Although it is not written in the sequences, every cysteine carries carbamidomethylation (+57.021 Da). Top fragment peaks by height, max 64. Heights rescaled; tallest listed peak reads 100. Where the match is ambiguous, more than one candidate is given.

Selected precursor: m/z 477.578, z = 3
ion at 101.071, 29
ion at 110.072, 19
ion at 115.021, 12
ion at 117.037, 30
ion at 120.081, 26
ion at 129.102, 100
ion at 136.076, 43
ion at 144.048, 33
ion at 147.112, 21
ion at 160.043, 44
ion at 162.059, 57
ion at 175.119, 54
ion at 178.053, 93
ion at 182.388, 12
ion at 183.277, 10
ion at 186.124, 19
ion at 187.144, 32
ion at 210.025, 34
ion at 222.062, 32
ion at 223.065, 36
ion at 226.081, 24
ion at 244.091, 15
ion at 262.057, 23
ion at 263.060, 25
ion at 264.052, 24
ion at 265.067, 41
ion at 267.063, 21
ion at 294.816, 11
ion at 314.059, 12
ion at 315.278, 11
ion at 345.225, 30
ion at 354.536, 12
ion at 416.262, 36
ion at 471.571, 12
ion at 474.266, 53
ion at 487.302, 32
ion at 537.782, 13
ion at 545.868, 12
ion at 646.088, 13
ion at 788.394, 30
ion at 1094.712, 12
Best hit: QDITGKDADAALGR, probability 0.99
Modifications: none
Elemental formula: C58H99N19O23
Backbone bonds with an ion: 7 of 13
Precursor neutral mass: 1429.712 Da
Residues whose order the peaks leave open: Q1-D2, T4-K6, D7-D9, L12-G13
Assigned peaks: [(101.071, "a1"), (175.119, "y1"), (226.081, "b2-H2O"), (244.091, "b2"), (345.225, "y3"), (416.262, "y4"), (471.571, "p-H2O(3+)"), (487.302, "y5"), (537.782, "y11(2+)"), (788.394, "y8")]

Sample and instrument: enzyme=trypsin. Instrument of acquisition: Orbitrap Fusion. Fragment peaks have been charge-reduced to 1+ wherever their charge could be determined.